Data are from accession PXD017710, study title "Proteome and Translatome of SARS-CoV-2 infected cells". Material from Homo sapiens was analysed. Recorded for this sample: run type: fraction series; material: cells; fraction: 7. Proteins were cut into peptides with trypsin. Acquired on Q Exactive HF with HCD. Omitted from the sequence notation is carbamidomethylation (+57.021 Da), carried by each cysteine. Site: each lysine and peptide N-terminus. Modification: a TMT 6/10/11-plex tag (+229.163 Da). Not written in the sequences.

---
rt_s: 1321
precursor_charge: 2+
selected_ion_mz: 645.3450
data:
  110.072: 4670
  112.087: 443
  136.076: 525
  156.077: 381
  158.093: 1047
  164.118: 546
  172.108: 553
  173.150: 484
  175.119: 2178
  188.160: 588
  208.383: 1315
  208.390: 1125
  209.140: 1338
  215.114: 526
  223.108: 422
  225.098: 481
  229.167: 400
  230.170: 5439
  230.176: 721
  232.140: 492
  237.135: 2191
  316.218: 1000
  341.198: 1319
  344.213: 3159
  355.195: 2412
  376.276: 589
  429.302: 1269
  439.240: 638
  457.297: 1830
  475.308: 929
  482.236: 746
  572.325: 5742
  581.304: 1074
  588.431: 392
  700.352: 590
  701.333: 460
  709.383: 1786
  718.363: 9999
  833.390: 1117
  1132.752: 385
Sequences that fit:
1. NLN[+0.9840]HVSYGR (0.99)
Mods: deamidation on N3
Formula: C53[13C]4H89N16[15N]O17
Monoisotopic mass: 1288.6727 Da
Precursor mass error: +2.1 ppm
Matched intensity: 83%
Backbone bonds with an ion: 7 of 8
Measured neutral mass: 1288.675 Da
Stretches of unproven order: S6-Y7
Annotation:
y1+	175.119
y2+	232.140
y4+	482.236
y5+	581.304
y6+	718.363
y7+	833.390
b1+	344.213
b2+	457.297
b3+	572.325
b4+	709.383
b4++	355.195
y1-NH3+	158.093
y2-NH3+	215.114
y6-H2O+	700.352
y6-NH3+	701.333
b6-H2O++	439.240
a1+	316.218
a2+	429.302
int(HV-CO)	209.140
int(HV)	237.135
immonium H	110.072
immonium R-NH3	112.087
immonium Y	136.076
cleaved tag	230.170